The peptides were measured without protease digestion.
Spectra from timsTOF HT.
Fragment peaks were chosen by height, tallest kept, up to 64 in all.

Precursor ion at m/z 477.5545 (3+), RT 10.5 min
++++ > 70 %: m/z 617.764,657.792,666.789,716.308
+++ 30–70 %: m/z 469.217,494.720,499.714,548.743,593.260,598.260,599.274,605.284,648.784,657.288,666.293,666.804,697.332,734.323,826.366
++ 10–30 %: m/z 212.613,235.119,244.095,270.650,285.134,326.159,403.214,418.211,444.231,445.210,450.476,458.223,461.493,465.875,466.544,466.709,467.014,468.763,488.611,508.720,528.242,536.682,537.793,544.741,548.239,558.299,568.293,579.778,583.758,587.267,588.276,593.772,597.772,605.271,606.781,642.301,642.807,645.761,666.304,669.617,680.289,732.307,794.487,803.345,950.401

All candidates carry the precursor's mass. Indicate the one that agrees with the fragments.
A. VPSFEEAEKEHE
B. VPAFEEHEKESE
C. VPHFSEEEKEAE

Final answer: C, VPHFSEEEKEAE. In terms of matched b and y ions, the counts are 3 for A, 4 for B and 10 for C.

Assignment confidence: high, 99%
Fragment matches: 458.223 -> y4-18, 568.293 -> b5, 587.267 -> y5-18, 597.772 -> b10-18^2+, 598.260 -> b10-17^2+, 605.284 -> y5, 606.781 -> b10^2+, 617.764 -> y10^2+, 642.301 -> b11^2+, 642.807 -> b11^2+ M+1, 657.288 -> y11-18^2+, 666.293 -> y11^2+, 697.332 -> b6, 716.308 -> y6-18, 734.323 -> y6, 826.366 -> b7, 950.401 -> y8